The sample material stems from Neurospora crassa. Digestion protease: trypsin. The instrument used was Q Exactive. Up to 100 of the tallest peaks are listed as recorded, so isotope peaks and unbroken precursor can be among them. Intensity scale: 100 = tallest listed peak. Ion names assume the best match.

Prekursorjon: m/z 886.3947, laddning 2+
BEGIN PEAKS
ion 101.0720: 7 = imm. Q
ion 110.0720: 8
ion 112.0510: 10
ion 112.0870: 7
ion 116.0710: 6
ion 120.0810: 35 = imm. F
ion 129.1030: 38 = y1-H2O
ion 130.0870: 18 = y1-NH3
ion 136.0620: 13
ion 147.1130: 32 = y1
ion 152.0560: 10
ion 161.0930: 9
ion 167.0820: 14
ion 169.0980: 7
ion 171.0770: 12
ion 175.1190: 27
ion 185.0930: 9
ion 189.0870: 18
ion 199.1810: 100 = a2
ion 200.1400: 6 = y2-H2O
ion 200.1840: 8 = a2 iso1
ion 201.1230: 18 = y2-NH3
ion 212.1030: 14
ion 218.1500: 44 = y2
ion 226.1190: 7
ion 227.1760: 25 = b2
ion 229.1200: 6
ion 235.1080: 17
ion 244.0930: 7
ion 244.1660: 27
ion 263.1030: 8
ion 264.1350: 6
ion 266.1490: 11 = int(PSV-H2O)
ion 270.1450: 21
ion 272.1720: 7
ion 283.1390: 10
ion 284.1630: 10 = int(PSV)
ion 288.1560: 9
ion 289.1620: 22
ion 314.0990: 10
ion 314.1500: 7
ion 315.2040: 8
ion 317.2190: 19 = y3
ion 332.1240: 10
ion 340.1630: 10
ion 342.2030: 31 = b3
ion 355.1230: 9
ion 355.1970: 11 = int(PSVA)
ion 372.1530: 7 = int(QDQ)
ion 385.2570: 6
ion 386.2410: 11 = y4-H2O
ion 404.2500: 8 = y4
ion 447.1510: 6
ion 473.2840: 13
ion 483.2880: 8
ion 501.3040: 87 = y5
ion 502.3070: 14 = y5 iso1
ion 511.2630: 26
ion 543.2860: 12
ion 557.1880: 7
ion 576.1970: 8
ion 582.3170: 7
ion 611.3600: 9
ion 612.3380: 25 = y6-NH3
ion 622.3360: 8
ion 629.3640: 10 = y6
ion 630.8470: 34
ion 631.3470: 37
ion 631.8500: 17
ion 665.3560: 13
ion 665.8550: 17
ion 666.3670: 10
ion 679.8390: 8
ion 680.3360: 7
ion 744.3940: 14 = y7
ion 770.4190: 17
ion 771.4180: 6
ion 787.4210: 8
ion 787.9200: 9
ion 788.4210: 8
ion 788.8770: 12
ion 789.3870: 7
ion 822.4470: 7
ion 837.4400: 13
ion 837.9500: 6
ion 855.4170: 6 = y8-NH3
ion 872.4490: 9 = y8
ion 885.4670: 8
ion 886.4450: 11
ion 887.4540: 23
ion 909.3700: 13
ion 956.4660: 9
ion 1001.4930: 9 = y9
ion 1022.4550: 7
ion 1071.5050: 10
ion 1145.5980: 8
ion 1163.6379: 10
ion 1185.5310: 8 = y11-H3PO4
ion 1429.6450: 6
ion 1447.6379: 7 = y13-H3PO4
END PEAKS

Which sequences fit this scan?
LIDFS[+79.9663]DEQDQPSVAK
Match probability: 99%

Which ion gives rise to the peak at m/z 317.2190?
Identity of m/z 317.2190: y3 - the last 3 residues (VAK), charge 1+.

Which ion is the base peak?
The ion observed at m/z 199.1810 is a2. It represents the first 2 residues (LI), charge 1+, minus CO.